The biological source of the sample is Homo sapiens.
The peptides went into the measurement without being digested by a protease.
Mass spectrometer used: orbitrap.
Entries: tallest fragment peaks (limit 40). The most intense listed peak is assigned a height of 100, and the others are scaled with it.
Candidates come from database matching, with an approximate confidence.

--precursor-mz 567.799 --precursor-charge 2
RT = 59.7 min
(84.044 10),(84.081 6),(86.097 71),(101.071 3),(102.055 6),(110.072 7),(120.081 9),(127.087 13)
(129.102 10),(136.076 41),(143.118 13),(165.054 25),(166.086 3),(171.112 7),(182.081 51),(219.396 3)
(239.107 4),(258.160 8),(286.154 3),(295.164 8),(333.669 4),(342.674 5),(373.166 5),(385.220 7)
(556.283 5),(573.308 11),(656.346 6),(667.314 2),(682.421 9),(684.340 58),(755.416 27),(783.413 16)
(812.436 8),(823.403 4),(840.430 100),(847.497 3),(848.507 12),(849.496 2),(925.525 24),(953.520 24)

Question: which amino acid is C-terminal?
Tyrosine (Y).

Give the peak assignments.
{"182.081": "y1 +Y", "295.164": "y2 +L", "385.220": "b3 +RLD", "556.283": "b5 +NG", "684.340": "b6 +Q", "342.674": "b6++", "783.413": "b7 +V", "840.430": "b8 +G", "953.520": "b9 +L", "667.314": "b6-NH3", "333.669": "b6-H2O++", "823.403": "b8-NH3", "656.346": "a6", "755.416": "a7", "812.436": "a8", "925.525": "a9", "143.118": "int(GL-CO)", "171.112": "int(GL)", "84.044": "immonium Q-NH3", "86.097": "immonium L/I", "101.071": "immonium Q", "136.076": "immonium Y"}

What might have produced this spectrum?
* RLDNGQVGLY	99%

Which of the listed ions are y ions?
y1 and y2.

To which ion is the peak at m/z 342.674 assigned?
The annotation at m/z 342.674 is b6++, which stands for the first 6 residues (RLDNGQ), charge 2+.